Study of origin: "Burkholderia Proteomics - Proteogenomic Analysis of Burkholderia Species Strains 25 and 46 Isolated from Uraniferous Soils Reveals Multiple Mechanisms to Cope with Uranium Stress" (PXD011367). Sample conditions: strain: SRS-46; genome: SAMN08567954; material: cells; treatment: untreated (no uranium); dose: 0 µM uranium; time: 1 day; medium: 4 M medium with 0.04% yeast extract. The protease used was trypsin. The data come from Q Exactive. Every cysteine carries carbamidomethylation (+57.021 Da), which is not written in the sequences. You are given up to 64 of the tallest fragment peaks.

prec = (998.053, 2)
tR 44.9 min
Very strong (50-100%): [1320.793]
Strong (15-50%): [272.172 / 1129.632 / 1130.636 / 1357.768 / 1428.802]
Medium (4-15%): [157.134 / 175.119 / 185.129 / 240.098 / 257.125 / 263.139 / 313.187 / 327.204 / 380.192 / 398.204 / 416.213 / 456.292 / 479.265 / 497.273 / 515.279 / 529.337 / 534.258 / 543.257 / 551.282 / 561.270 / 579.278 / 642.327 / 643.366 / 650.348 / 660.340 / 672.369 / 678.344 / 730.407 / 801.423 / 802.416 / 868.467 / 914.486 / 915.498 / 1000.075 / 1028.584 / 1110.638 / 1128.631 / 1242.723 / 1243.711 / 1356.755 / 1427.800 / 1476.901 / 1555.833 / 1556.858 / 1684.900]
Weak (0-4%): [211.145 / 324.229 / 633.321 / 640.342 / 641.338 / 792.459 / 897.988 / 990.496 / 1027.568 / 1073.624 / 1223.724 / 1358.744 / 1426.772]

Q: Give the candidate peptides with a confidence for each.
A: ALQQQANITLIESEAIPR [confident, 99%]

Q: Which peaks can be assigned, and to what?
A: {"157.134": "a2", "175.119": "y1", "185.129": "b2", "272.172": "y2", "313.187": "b3", "456.292": "y4", "640.342": "b6", "672.369": "y6", "801.423": "y7", "914.486": "y8", "1027.568": "y9", "1128.631": "y10", "1426.772": "y13"}